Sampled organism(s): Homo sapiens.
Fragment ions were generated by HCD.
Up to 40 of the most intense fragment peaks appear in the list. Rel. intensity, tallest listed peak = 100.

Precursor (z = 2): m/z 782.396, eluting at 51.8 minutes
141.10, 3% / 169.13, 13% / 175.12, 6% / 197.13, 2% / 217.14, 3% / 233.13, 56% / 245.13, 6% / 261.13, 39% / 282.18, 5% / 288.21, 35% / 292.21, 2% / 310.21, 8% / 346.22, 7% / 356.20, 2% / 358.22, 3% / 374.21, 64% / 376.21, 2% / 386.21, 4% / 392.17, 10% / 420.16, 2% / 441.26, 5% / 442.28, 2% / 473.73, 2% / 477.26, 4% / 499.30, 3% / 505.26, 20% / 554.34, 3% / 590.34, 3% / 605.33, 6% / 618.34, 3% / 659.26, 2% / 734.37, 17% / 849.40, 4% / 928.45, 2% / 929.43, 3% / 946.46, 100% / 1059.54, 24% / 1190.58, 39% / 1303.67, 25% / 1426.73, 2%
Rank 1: M(+15.99)IIMLPDETTDLR (prob. 99%)
Mods: oxidation on M1
Formula: C66H114N16O23S2
Monoisotopic mass: 1562.7684 Da
Matched intensity: 91%
Bond coverage: 9 of 12
Protein's organism: Homo sapiens
Observed mass: 1562.777 Da
Order not fixed by the main ion series: M1-I2, T9-D11
Annotated peaks:
y1: 175.12
y2: 288.21
y5: 605.33
y6: 734.37
y7: 849.40
y8: 946.46
y8^2: 473.73
y9: 1059.54
y10: 1190.58
y11: 1303.67
b2: 261.13
b3: 374.21
b4: 505.26
b5: 618.34
y8-18: 928.45
y8-17: 929.43
b2-64: 197.13
b3-64: 310.21
b3-18: 356.20
b4-64: 441.26
b5-64: 554.34
a2: 233.13
a3: 346.22
a4: 477.26
a5: 590.34
IM-28 internal: 217.14
IM internal: 245.13
IIM internal: 358.22
PDETTD internal: 659.26